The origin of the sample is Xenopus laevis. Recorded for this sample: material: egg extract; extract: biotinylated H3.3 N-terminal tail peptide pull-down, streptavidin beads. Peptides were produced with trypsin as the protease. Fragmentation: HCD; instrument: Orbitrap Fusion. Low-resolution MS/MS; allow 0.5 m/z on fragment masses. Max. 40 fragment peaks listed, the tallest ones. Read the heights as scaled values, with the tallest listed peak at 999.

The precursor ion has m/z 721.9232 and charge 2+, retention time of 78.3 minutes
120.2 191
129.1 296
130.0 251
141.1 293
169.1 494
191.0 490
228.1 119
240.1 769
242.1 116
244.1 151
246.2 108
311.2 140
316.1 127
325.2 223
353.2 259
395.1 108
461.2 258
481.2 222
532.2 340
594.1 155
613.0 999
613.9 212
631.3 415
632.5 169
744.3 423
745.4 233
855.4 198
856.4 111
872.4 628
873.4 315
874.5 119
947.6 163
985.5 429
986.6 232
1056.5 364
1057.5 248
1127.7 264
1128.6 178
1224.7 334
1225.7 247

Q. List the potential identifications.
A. AFPAALQLVASGAVK [confident, 99%]

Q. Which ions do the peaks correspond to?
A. y1-H2O (129.1) | a2 (191.0) | y2-H2O (228.1) | y2 (246.2) | b3 or y7++ (316.1) | y5 (461.2) | y6 (532.2) | y13++ (613.0) | y7 (631.3) | y7 isotope (632.5) | y8 (744.3) | y8 isotope (745.4) | y9-NH3 (855.4) | y9-NH3 isotope (856.4) | y9 (872.4) | y9 isotope (873.4) | y10 (985.5) | y10 isotope (986.6) | y11 (1056.5) | y11 isotope (1057.5) | y12 (1127.7) | y12 isotope (1128.6) | y13 (1224.7) | y13 isotope (1225.7)

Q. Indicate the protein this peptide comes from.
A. Trifunctional purine biosynthetic protein adenosine-3 (gart.L, A0A1L8HCS3), residues 984 to 998.

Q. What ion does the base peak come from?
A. The peak at m/z 613.0 is assigned to y13++, which represents the last 13 residues (PAALQLVASGAVK), charge 2+.

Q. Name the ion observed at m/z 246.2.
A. That's y2 at m/z 246.2, in other words the last 2 residues (VK), charge 1+.

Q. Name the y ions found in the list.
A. y2, y5, y6, y7, y8, y9, y10, y11, y12 and y13.